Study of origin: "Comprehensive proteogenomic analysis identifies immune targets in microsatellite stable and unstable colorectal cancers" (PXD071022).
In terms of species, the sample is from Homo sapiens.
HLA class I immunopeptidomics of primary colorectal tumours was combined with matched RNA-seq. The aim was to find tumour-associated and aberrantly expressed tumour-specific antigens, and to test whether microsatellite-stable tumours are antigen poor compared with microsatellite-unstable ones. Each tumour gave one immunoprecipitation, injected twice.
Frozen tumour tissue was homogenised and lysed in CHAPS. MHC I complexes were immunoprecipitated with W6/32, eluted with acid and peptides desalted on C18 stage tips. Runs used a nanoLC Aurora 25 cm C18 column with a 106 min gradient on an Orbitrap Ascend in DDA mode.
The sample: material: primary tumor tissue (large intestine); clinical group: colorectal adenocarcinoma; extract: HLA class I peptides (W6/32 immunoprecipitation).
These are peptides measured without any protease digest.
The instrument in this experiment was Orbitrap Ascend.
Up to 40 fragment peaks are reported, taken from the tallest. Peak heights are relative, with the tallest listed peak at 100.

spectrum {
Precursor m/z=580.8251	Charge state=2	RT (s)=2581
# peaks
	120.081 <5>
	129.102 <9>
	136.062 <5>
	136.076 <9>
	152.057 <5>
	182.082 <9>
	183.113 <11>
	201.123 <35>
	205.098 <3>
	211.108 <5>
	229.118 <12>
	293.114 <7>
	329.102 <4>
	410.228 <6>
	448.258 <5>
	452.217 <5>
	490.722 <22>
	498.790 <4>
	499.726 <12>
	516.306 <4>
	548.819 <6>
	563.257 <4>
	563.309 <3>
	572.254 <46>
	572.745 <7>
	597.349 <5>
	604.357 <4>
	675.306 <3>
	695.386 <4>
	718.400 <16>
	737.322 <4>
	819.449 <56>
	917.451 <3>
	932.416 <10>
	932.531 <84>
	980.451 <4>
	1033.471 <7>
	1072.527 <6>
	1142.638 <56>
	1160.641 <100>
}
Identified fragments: 448.258: y4, 604.357: y5, 718.400: y6, 819.449: y7, 410.228: y7^2, 932.531: y8, 516.306: y9^2, 229.118: b2, 205.098: y2-H2O, 211.108: b2-H2O, 695.386: b6-H2O, 201.123: a2, 1160.641: prec, 120.081: F immonium
Putative peptide: EVITNRPKGF
Probability: 99%
Molecular formula: C52H85N15O15; Theoretical neutral mass: 1159.6350 Da; Mass error: +0.6 ppm; Share of listed intensity explained: 56%; Backbone bonds with an ion: 6 of 9; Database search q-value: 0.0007; Protein: A-kinase anchor protein 9 (AKAP9, Q99996); Protein positions: 3753-3762; Species: Homo sapiens; Neutral mass: 1159.636 Da